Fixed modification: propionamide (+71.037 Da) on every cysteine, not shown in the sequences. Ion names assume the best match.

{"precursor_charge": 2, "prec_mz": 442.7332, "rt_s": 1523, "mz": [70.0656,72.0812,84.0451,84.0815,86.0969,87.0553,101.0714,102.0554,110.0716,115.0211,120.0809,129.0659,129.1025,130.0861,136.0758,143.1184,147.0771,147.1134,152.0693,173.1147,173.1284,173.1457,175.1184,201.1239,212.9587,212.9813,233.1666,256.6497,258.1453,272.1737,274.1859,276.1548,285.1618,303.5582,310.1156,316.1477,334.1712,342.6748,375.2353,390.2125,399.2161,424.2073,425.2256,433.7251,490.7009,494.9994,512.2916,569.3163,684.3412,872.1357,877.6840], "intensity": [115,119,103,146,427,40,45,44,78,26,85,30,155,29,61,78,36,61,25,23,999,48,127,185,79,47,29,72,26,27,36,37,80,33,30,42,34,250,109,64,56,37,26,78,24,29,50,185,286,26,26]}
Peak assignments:
y1	175.1184
y2	274.1859
y3	375.2353
y4	512.2916
y4^2+	256.6497
y5	569.3163
y5^2+	285.1618
y6	684.3412
y6^2+	342.6748
y7^2+	399.2161
b2	201.1239
b3	316.1477
y5-H2O^2+	276.1548
y7-H2O^2+	390.2125
a2	173.1284
prec-H2O^2+	433.7251
int(DGH)	310.1156
immonium V	72.0812
immonium L/I	86.0969
immonium H	110.0716
Peptide: SLDGHTVR - almost certain
Chemical formula: C36H61N13O13
Monoisotopic mass: 883.4512 Da
Mass error: +0.8 ppm
Cleavages seen: 7 of 7
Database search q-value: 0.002
Organism: Bos taurus
Neutral mass: 883.452 Da
Termini: one end was not made by the enzyme

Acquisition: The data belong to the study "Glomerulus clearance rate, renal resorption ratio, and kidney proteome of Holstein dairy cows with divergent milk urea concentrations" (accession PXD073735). The sample is from Bos taurus. Sample details: strain: German Holstein; material: kidney cortex and medulla; medium: total mixed ration, 15% crude protein. Digestion of the proteins employed trypsin. Acquisition was done on Q Exactive HF.